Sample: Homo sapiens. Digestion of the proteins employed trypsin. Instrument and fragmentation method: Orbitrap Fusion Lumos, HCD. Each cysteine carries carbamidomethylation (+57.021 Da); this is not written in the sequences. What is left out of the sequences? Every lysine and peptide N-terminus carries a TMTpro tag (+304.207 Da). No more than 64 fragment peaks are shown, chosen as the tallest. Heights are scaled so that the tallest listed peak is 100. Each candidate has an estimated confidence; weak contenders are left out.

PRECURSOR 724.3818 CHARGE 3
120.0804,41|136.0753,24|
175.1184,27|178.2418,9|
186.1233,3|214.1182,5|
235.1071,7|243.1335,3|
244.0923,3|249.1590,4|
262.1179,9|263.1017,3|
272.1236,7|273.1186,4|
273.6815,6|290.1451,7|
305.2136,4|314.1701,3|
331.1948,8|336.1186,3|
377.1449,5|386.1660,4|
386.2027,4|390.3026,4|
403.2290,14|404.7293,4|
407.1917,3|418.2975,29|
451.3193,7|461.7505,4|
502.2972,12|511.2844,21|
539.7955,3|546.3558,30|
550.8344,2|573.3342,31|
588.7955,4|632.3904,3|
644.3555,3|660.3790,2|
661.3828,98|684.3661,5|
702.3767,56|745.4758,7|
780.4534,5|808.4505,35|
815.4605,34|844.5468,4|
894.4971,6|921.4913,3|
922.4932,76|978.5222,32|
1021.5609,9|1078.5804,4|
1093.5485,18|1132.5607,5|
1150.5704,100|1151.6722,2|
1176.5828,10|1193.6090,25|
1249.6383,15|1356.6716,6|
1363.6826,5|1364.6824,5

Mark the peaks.
175.1184,y1 +R
290.1451,y2 +D
403.2290,y3 +L
502.2972,y4 +V
573.3342,y5 +A
702.3767,y6 +E
815.4605,y7 +I
978.5222,y8 +Y
1093.5485,y9 +D
1150.5704,y10 +G
1249.6383,y11 +V
1363.6826,y12 +N
418.2975,b1 +L
546.3558,b2 +Q
661.3828,b3 +D
808.4505,b4 +F
922.4932,b5 +N
1021.5609,b6 +V
1078.5804,b7 +G
1193.6090,b8 +D
1356.6716,b9 +Y
273.1186,y2-NH3
386.2027,y3-NH3
684.3661,y6-H2O
1132.5607,y10-H2O
644.3555,b3-NH3
1176.5828,b8-NH3
390.3026,a1
780.4534,a4
894.4971,a5
186.1233,NV-CO internal
214.1182,NV internal
235.1071,DF-CO internal
243.1335,IE internal
244.0923,QD internal
262.1179,FN internal
263.1017,DF internal
272.1236,VGD internal
314.1701,IEA internal
336.1186,GDY internal
377.1449,DFN internal
386.1660,NVGD internal
120.0804,immonium F
136.0753,immonium Y
305.2136,whole tag
1364.6824,y12 13C

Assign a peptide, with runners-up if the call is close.
LQDFNVGDYIEAVLDR
Posterior probability: 0.99

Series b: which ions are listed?
b1, b2, b3, b4, b5, b6, b7, b8 and b9.

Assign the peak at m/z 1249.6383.
m/z 1249.6383 represents y11, namely the last 11 residues (VGDYIEAVLDR), charge 1+.